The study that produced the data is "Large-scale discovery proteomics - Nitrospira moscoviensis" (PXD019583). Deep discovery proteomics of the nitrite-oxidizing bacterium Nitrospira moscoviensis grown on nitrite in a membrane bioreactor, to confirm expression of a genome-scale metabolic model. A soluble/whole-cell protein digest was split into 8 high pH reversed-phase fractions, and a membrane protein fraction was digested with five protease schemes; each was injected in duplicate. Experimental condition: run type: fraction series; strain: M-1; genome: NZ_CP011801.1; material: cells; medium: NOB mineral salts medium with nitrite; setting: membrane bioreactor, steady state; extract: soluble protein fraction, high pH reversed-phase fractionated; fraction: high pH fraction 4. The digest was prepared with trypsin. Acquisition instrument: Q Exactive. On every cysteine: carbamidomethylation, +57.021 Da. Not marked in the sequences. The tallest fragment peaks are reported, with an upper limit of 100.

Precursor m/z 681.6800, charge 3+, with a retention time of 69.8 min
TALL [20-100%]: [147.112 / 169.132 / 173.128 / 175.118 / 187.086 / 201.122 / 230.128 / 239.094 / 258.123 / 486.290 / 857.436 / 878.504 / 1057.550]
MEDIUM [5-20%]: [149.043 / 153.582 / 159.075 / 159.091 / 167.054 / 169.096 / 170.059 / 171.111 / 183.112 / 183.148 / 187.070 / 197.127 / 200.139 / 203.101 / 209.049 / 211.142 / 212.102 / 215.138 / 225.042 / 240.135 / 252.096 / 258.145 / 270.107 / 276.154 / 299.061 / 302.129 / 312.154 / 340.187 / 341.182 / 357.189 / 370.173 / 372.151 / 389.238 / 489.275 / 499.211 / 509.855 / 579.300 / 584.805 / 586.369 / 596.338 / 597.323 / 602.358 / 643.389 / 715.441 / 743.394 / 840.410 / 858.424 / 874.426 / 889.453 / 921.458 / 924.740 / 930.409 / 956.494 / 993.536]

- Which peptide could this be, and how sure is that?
  AWVTGTAGEITVNEQPLEK, confident

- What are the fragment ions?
  y1 147.11, immonium W 159.09, a2 230.13, b2 258.12, y2-H2O 258.15, y2 276.15, internal PLE 340.19, b3 357.19, internal NEQ 372.15, y3 389.24, y4 486.29, y5-H2O 596.34, y5-NH3 597.32, y6 743.39, y7-NH3 840.41, y7 857.44, y8 956.49, y9 1057.55

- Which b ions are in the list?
  b2 and b3.

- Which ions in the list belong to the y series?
  y1, y2, y3, y4, y6, y7, y8 and y9.